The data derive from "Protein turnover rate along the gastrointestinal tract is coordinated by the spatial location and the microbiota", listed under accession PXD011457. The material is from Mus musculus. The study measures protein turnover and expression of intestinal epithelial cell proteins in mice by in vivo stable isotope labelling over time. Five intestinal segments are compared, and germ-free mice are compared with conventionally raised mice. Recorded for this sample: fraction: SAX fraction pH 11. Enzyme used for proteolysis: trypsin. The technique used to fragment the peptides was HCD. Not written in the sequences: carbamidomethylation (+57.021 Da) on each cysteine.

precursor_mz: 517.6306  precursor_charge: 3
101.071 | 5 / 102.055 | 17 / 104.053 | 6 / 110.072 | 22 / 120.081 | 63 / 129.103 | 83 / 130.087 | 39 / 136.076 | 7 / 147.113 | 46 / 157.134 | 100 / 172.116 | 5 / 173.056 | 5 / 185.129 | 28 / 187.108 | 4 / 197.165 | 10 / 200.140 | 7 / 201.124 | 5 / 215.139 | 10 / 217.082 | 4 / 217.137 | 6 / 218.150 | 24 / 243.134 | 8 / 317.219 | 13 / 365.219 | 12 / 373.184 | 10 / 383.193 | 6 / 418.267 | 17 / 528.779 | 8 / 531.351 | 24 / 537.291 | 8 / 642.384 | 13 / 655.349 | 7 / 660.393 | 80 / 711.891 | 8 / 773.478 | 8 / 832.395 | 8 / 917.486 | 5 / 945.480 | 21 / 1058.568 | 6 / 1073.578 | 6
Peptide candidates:
- KLSRPFQSEIFAK | 99%
Modifications: none
Explained intensity: 44%
Backbone bonds with an ion: 6 of 12
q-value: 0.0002
Taxon: Mus musculus
Observed mass: 1549.870 Da
Ion assignments: 101.071 = immonium Q, 102.055 = immonium E, 120.081 = immonium F, 129.103 = y1-H2O, 130.087 = y1-NH3, 147.113 = y1, 200.140 = y2-H2O, 201.124 = y2-NH3, 218.150 = y2, 365.219 = y3, 528.779 = b9-NH3^2, 537.291 = b9^2, 655.349 = y11^2, 711.891 = y12^2, 1073.578 = b9